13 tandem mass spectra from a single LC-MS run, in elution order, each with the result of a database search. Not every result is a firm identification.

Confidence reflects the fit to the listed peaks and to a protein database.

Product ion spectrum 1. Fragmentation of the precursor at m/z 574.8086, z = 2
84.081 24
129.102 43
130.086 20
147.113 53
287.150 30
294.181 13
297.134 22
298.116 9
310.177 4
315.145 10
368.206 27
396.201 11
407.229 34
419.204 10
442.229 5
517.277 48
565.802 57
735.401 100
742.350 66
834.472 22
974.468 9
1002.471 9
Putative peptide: QWVPSKEFK
P(correct): 98%
Competing matches: n/a
Intensity explained: 71% | Cleavages seen: 4 of 8
Peak identities: 84.081: imm K-17; 129.102: y1-18; 130.086: y1-17; 147.113: y1; 287.150: a2; 294.181: y2; 297.134: b2-18; 298.116: b2-17; 315.145: b2; 368.206: y6(2+); 396.201: b3-18; 442.229: int. PSKE; 565.802: precursor-18(2+); 735.401: y6; 834.472: y7
Likely co-fragmented peptide: DFRPPEPYK (2+, m/z 574.79): 310.177: y2; 407.229: y3; 419.204: b3; 742.350: b6; 1002.471: b8

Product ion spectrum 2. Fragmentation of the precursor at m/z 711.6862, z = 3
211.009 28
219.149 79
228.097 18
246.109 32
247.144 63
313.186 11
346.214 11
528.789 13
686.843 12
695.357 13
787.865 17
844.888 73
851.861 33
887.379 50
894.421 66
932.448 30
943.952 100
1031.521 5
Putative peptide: FVVVNSDNSDSYLRQPHR
P(correct): 90%
Competing matches: n/a
Intensity explained: 68% | Cleavages seen: 6 of 17
Peak identities: 219.149: a2; 247.144: b2; 313.186: int. VVN; 346.214: b3; 528.789: y8(2+); 686.843: y11(2+); 787.865: y13(2+); 844.888: y14(2+); 894.421: y15(2+); 943.952: y16(2+)

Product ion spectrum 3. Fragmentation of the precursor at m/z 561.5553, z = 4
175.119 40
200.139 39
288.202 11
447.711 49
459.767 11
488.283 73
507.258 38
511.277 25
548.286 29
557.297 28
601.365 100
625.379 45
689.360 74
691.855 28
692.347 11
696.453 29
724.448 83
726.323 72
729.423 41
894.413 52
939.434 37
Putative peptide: RAGAIVGVHGLSSGDHQIALER
P(correct): 90%
Competing matches: n/a
Intensity explained: 68% | Cleavages seen: 9 of 21
Peak identities: 175.119: y1; 459.767: b10(2+); 488.283: y4; 507.258: y14(3+); 548.286: b17(3+); 557.297: precursor-17(4+); 601.365: y5; 625.379: b7; 689.360: b15(2+); 691.855: y13(2+); 696.453: a8; 724.448: b8; 729.423: y6

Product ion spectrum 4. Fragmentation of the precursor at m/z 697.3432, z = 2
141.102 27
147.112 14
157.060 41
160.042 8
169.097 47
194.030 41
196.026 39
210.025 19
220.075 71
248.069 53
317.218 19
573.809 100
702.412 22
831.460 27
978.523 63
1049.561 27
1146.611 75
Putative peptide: C(+57.02)SPAFESQAVGIK
P(correct): 99%
Competing matches: n/a
Intensity explained: 79% | Cleavages seen: 7 of 12
Peak identities: 141.102: int. PA-28; 147.112: y1; 169.097: int. PA; 220.075: a2; 248.069: b2; 317.218: y3; 573.809: y11(2+); 702.412: y7; 831.460: y8; 978.523: y9; 1049.561: y10; 1146.611: y11

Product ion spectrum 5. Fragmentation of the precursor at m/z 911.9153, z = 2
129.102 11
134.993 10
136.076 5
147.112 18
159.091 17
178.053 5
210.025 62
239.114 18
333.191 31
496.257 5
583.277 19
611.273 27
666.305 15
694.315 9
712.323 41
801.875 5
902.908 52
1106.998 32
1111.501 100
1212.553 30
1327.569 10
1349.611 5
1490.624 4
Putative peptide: SDLSAHTPMMQQYWK
P(correct): 90%
Competing matches: n/a
Intensity explained: 80% | Cleavages seen: 6 of 14
Peak identities: 129.102: y1-18; 136.076: imm Y; 147.112: y1; 159.091: imm W; 239.114: int. HT; 333.191: y2; 496.257: y3; 583.277: a6; 611.273: b6; 666.305: y10-18(2+); 694.315: b7-18; 712.323: b7; 801.875: y13-18(2+); 902.908: precursor-18(2+); 1111.501: y8; 1212.553: y9; 1327.569: b12; 1349.611: y10; 1490.624: b13

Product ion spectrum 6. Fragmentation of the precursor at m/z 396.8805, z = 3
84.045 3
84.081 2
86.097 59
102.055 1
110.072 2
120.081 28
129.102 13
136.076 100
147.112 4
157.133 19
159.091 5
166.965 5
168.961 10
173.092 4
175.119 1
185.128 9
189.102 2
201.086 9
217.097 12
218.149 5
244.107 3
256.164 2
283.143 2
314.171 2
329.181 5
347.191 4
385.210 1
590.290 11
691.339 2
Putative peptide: ALAELTGWEAK
P(correct): 99%
Competing matches: n/a
Intensity explained: 45% | Cleavages seen: 8 of 10
Peak identities: 84.045: imm E-18; 84.081: imm K-17; 86.097: imm L/I; 102.055: imm E; 129.102: y1-18; 147.112: y1; 157.133: a2; 159.091: imm W; 185.128: b2; 218.149: y2; 256.164: b3; 314.171: int. LAE; 329.181: y3-18; 347.191: y3; 385.210: b4; 590.290: y5; 691.339: y6

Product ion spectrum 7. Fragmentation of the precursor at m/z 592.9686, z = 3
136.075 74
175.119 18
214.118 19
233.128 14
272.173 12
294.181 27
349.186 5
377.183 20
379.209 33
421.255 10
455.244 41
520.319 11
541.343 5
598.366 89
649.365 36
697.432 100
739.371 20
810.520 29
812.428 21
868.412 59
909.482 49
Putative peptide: GEIRDPAEPYEVVFR
P(correct): 99%
Competing matches: n/a
Intensity explained: 49% | Cleavages seen: 7 of 14
Peak identities: 136.075: imm Y; 175.119: y1; 421.255: y3; 455.244: y7(2+); 520.319: y4; 649.365: y5; 739.371: b7; 812.428: y6; 868.412: b8; 909.482: y7
Likely co-fragmented peptide: GGVYIVGGVIPR (2+, m/z 593.85): 214.118: b3; 272.173: y2; 377.183: b4; 541.343: y5; 598.366: y6; 697.432: y7; 810.520: y8

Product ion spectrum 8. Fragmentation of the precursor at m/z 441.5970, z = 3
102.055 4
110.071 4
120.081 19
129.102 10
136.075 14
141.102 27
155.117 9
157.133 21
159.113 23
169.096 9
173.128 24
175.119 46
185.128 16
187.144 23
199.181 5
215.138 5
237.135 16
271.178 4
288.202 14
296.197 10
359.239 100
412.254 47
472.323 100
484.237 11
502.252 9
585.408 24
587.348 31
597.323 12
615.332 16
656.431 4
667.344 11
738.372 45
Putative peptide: VHSLTEALIALR
P(correct): 99%
Competing matches: n/a
Intensity explained: 61% | Cleavages seen: 7 of 11
Peak identities: 102.055: imm E; 110.071: imm H; 157.133: int. AL-28; 175.119: y1; 185.128: int. AL; 187.144: int. LT-28; 215.138: int. LT; 237.135: b2; 271.178: y2-17; 288.202: y2; 359.239: y3; 472.323: y4; 585.408: y5; 667.344: b6; 738.372: b7

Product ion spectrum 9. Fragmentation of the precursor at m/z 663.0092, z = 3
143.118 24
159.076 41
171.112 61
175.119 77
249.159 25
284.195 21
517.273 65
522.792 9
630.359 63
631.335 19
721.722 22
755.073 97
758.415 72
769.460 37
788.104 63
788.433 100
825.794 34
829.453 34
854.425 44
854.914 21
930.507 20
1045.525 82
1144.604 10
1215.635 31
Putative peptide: SAVSEAQVAVDTAQLNLDR
P(correct): 99%
Competing matches: n/a
Intensity explained: 54% | Cleavages seen: 10 of 18
Peak identities: 143.118: int. AV-28; 159.076: b2; 171.112: int. AV; 175.119: y1; 517.273: y4; 630.359: y5; 758.415: y6; 829.453: y7; 930.507: y8; 1045.525: y9; 1144.604: y10; 1215.635: y11

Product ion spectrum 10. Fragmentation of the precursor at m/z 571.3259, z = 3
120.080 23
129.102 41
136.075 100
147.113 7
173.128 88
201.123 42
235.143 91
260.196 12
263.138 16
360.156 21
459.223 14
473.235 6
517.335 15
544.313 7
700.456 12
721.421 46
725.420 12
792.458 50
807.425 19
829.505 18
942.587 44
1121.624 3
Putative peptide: YVSLKDTIAGFSGILK
P(correct): 99%
Competing matches: n/a
Intensity explained: 82% | Cleavages seen: 8 of 15
Peak identities: 120.080: imm F; 129.102: y1-18; 136.075: imm Y; 147.113: y1; 173.128: int. SL-28; 201.123: int. SL; 235.143: a2; 260.196: y2; 263.138: b2; 517.335: y5; 721.421: y7; 725.420: y14(2+); 792.458: y8; 807.425: b7; 1121.624: y11

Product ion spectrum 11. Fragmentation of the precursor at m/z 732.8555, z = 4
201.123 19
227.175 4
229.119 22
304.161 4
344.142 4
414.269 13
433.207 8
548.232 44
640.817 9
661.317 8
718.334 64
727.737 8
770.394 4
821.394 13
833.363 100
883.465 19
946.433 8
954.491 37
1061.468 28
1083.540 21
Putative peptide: GVVNREDLAEQSIDDLLDIDGIDEER
P(correct): 99%
Competing matches: n/a
Intensity explained: 94% | Cleavages seen: 12 of 25
Peak identities: 201.123: int. SI; 227.175: int. LL; 229.119: int. DL; 304.161: y2; 344.142: int. IDD; 433.207: y3; 548.232: y4; 640.817: b12-18(2+); 661.317: y5; 718.334: y6; 821.394: b15(2+); 833.363: y7; 883.465: b8; 946.433: y8; 954.491: b9; 1061.468: y9; 1083.540: b10

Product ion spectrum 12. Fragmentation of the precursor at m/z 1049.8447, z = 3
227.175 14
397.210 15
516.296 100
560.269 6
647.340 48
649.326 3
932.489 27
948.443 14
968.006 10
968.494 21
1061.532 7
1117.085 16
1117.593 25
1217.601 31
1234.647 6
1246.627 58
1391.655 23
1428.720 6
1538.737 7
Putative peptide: DSFGLKEANVVGGTYAFTDNLSTSLYYSK
P(correct): 60%
Competing matches: n/a
Peak identities: 397.210: y3; 560.269: y4; 948.443: y8; 1061.532: b10; 1217.601: b12; 1391.655: y12; 1538.737: b15

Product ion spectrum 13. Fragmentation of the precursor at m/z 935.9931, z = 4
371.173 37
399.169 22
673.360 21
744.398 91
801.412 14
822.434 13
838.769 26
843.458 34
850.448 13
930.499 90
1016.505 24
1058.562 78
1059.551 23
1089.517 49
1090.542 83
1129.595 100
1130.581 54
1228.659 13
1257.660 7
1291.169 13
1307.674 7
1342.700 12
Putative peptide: (-17.03)-QMGVPVHINIEEIRKPELDAM(+15.99)LVAQSVAQQLER
P(correct): 85%
Competing matches: n/a
Intensity explained: 59% | Cleavages seen: 8 of 32
Peak identities: 371.173: a4; 399.169: b4; 673.360: y5; 744.398: y6; 843.458: y7; 930.499: y8; 1058.562: y9; 1129.595: y10; 1228.659: y11

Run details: Sample origin: Pseudomonas putida KT2440. Experimental condition: strain: PaW85 (KT2440 isogenic); material: whole cells; genotype: truA deletion; medium: M9 glucose + casamino acids; time: mid-log phase. The protein sample was treated with trypsin for digestion. Analysis was carried out on LTQ Orbitrap XL.